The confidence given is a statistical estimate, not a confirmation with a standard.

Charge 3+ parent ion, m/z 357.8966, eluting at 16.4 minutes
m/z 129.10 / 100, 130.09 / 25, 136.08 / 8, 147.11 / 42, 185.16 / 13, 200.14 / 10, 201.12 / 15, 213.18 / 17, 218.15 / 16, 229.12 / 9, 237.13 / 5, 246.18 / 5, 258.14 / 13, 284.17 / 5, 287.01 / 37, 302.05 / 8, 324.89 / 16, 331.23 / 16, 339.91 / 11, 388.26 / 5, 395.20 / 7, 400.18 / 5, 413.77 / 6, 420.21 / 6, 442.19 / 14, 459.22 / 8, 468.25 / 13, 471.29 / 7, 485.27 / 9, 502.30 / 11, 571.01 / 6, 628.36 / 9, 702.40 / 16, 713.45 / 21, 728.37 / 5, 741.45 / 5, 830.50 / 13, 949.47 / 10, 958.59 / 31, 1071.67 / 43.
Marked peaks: 147.11 -> y1 +K, 218.15 -> y2 +A, 331.23 -> y3 +L, 702.40 -> y6 +EEI, 830.50 -> y7 +K, 958.59 -> y8 +K, 628.36 -> b5, 741.45 -> b6 +I, 129.10 -> y1-H2O, 130.09 -> y1-NH3, 200.14 -> y2-H2O, 201.12 -> y2-NH3, 471.29 -> y8-NH3²⁺, 713.45 -> a6, 1071.67 -> prec
Best hit: LKKEEILAK
Estimated probability: 99%
Alternatives: none close
PTMs: none
Calculated monoisotopic mass: 1070.6699 Da
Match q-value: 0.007
Protein match: Tudor staphylococcal nuclease (PF3D7_1136300, Q8II01)
Location: 1072-1080
Protein's organism: Plasmodium falciparum
Order not shown by the fragments: none

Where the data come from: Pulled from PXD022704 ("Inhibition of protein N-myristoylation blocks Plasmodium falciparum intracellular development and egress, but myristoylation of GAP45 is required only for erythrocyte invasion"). Origin (species): Plasmodium falciparum 3D7. Recorded for this sample: strain: 3D7; material: schizont-stage parasites (saponin-lysed infected erythrocytes); treatment: vehicle (DMSO); time: 11 hours labelling, 34 to 45 hours post-invasion; medium: RPMI 1640 with Albumax II; extract: YnMyr-labelled proteins, neutravidin enriched. The protein sample was treated with trypsin for digestion. Spectra from Q Exactive.